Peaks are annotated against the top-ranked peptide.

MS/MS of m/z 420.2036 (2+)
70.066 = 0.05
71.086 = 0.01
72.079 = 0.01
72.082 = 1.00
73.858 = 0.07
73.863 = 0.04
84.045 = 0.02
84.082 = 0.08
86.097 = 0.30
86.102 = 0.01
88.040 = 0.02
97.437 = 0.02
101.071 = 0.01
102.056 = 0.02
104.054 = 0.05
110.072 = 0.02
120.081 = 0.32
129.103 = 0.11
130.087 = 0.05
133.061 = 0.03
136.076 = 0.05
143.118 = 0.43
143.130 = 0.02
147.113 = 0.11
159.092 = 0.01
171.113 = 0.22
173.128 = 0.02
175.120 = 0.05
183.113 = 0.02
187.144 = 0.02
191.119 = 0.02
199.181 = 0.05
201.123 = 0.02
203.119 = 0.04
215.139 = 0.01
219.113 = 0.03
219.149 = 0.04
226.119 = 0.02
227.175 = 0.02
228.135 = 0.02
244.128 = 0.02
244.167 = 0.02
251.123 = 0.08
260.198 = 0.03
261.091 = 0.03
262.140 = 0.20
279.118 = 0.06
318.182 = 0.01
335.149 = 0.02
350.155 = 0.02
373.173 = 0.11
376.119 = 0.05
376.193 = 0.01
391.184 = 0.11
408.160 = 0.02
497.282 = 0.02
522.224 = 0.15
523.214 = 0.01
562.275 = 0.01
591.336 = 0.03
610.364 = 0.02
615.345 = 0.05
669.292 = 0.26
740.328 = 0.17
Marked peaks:
147.113	y1
262.140	y2
391.184	y3
522.224	y4
669.292	y5
335.149	y5(2+)
740.328	y6
171.113	b2
318.182	b3
129.103	y1-18
130.087	y1-17
244.128	y2-18
373.173	y3-18
143.118	a2
191.119	int AF-28
219.113	int AF
251.123	int FM-28
261.091	int ME
279.118	int FM
350.155	int AFM
376.119	int MED
408.160	int FME
72.082	V immonium
84.045	E-18 immonium
84.082	K-17 immonium
88.040	D immonium
102.056	E immonium
104.054	M immonium
120.081	F immonium
What it could be:
1. VAFMEDK | confident, 99%
Elemental formula: C37H58N8O12S
Theoretical neutral mass: 838.3895 Da
Mass error: +3.8 ppm
Backbone bonds with an ion: 6 of 6
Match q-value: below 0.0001
Protein: Ubiquitin-like modifier-activating enzyme 1 Y (Uba1y, P31254)
Position in protein: 436-442
Protein's organism: Mus musculus
Neutral mass: 838.393 Da

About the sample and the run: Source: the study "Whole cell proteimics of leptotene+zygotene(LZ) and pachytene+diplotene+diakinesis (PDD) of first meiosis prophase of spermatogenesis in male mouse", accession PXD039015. The sample derives from Mus musculus. Proteolysis was carried out with trypsin. The mass spectrometer used was Q Exactive Plus, with HCD as the fragmentation method.